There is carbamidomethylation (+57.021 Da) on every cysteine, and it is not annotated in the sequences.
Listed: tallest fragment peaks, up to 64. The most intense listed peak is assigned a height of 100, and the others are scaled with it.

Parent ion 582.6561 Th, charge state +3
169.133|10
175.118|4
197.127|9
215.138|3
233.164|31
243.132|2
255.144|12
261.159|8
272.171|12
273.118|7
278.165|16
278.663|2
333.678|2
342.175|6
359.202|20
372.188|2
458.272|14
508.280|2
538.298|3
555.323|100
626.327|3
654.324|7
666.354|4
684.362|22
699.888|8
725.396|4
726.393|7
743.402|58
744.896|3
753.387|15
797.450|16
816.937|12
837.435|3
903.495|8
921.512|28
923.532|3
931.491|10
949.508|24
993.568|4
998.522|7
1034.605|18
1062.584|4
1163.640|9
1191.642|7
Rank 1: none found
Observed mass: 1744.946 Da

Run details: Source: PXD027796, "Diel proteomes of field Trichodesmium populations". Sample details: organism: Trichodesmium; material: colonies of mixed morphology; setting: open ocean surface, subtropical Atlantic; extract: SDS protein extract, tryptic digest. Digestion protease: trypsin. Instrument of acquisition: Q Exactive HF.